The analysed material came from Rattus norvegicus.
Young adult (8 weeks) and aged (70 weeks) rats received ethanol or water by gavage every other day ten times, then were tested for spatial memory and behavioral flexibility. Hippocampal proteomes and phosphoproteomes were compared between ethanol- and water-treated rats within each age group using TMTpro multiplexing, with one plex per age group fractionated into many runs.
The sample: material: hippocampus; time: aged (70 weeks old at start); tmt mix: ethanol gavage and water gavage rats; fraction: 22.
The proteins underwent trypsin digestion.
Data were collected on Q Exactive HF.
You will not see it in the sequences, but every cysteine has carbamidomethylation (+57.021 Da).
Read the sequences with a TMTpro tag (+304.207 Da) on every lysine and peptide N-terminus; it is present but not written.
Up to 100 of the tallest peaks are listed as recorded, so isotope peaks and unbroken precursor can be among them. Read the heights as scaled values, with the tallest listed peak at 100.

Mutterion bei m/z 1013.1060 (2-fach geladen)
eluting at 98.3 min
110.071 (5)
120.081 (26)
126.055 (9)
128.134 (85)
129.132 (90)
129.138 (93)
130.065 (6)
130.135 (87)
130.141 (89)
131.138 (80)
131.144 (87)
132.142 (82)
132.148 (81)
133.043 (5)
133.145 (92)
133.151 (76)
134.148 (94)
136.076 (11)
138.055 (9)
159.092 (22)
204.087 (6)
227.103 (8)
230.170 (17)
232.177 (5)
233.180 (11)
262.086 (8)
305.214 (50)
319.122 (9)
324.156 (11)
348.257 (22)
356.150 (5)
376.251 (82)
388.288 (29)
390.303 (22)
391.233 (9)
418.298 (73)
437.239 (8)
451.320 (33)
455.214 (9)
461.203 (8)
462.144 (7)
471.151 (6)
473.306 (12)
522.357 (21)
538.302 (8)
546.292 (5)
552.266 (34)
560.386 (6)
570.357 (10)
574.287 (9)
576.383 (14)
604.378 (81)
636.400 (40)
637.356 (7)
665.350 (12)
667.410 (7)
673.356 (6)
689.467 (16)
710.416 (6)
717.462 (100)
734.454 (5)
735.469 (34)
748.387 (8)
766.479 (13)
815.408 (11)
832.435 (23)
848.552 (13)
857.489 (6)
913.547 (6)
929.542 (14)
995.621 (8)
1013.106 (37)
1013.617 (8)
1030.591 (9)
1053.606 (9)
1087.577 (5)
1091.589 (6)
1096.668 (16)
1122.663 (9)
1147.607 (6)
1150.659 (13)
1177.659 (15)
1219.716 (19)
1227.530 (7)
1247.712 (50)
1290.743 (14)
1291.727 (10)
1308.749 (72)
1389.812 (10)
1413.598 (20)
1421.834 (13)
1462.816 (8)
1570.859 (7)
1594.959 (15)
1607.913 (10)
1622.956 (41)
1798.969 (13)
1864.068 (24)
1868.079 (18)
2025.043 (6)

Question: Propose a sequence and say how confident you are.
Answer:
1. LWLPDTFIVNAK, 99%

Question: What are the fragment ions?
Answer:
immonium F	120.081
tag reporter	128.134
tag reporter	129.132
tag reporter	129.138
tag reporter	130.135
tag reporter	130.141
tag reporter	131.138
tag reporter	131.144
tag reporter	132.142
tag reporter	132.148
tag reporter	133.145
tag reporter	133.151
tag reporter	134.148
immonium W	159.092
whole tag	305.214
a1	390.303
b1	418.298
y1	451.320
internal PDTF	461.203
y2	522.357
internal PDTFI	574.287
a2	576.383
b2	604.378
y3	636.400
internal PDTFIV	673.356
a3	689.467
b3	717.462
y4	735.469
y5	848.552
b5	929.542
y6	995.621
p²⁺	1013.106
b6	1030.591
y7	1096.668
b7	1177.659
b8	1290.743
y9-NH3	1291.727
y9	1308.749
b9	1389.812
y10	1421.834
y11	1607.913

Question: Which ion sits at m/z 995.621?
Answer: The ion at m/z 995.621 is y6, corresponding to the last 6 residues (FIVNAK), charge 1+.

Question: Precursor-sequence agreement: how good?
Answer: From the calculated m/z, 1013.1051, an error of +0.9 ppm follows.